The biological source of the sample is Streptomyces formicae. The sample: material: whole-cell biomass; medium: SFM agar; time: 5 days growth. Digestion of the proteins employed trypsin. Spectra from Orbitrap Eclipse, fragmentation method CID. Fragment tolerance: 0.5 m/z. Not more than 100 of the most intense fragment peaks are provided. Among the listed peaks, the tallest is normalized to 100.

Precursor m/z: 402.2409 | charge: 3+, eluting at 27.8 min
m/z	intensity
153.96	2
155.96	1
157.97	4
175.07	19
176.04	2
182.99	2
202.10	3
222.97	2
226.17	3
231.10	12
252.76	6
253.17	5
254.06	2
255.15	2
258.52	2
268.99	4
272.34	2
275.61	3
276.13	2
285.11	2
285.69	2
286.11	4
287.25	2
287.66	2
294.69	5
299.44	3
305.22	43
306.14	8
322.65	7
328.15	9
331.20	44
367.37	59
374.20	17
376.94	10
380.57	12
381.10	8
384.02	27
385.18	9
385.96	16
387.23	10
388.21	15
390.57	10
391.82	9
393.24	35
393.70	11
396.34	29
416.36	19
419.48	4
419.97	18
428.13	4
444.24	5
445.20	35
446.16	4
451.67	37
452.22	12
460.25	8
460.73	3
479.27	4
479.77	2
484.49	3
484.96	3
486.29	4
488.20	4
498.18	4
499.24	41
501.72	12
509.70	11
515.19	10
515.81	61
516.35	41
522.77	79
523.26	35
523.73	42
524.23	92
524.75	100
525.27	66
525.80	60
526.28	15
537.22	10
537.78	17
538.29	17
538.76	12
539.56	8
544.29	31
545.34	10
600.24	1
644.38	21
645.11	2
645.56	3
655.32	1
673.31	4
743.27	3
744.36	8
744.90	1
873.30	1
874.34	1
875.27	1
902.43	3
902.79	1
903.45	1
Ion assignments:
y1 +R: 175.07
y3 +AQ: 374.20
y4 +A: 445.20
y5 +V: 544.29
y6 +E: 673.31
y7 +A: 744.36
b1++ +[TMTpro]-R: 231.10
b3++ +AE: 331.20
b4++ +V: 380.57
b5++ +A: 416.36
b6 +A: 902.43
b6++: 451.67
b7++ +Q: 515.81
y2-H2O: 285.11
y2-NH3: 286.11
y6-H2O++: 328.15
b3-NH3: 644.38
parent-H2O+++: 396.34
y4 isotope: 446.16
y5 isotope: 545.34
Interpretation: [TMTpro]-RAEVAAQR
How sure: confident
Formula: C44[13C]7H90N16[15N]2O15
Calculated monoisotopic mass: 1203.7009 Da
Precursor error: +0.0 ppm
Bond coverage: 7 of 7
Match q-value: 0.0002
Protein's organism: Streptomyces formicae
Stretches of unproven order: none